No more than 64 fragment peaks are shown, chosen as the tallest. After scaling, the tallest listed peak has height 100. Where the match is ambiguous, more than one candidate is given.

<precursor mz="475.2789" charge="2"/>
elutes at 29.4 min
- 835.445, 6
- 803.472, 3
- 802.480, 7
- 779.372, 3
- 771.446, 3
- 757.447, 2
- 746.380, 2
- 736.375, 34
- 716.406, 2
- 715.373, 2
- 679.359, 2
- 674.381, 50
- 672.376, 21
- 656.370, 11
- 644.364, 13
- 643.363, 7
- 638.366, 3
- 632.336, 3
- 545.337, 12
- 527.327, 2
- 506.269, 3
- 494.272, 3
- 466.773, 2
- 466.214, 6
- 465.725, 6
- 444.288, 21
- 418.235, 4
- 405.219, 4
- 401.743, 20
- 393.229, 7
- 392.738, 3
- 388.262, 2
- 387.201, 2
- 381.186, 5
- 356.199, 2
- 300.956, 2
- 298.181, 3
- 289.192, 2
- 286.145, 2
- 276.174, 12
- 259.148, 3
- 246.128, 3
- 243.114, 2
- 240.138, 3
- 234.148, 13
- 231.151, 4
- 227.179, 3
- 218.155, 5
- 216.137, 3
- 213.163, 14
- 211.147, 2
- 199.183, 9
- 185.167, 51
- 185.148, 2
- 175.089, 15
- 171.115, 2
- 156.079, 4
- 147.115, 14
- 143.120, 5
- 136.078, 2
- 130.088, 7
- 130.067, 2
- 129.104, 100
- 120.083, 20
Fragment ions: 147.115 -> y1 | 234.148 -> y2 | 444.288 -> y4 | 545.337 -> y5 | 674.381 -> y6 | 802.480 -> y7 | 401.743 -> y7(2+) | 276.174 -> b2 | 405.219 -> b3 | 506.269 -> b4 | 716.406 -> b6 | 129.104 -> y1-18 | 130.088 -> y1-17 | 216.137 -> y2-18 | 527.327 -> y5-18 | 656.370 -> y6-18 | 392.738 -> y7-18(2+) | 393.229 -> y7-17(2+) | 259.148 -> b2-17 | 298.181 -> internal-PLS | 120.083 -> imm F
Best match: FKETPLSK 99%
Modifications: none
Formula: C44H72N10O13
Theoretical neutral mass: 948.5280 Da
Error: +16.0 ppm
Matched intensity: 54%
Protein: Oxygen-insensitive NADPH nitroreductase (nfsA, A0AAW9JWX4)
Taxon: Carnobacterium maltaromaticum
Probably mixed in: IVGGQIM[Oxidation]SK/2 at m/z 474.77, with 213.163 -> b2 | 381.186 -> y3 | 494.272 -> y4 | 679.359 -> y6 | 736.375 -> y7 | 835.445 -> y8

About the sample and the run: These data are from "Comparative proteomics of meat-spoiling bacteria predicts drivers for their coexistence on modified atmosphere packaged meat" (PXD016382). Recorded for this sample: material: bacterial cells; medium: meat simulation medium; time: exponential growth phase. Proteins were subjected to digestion with trypsin. Fragmentation: HCD; instrument: Q Exactive HF-X.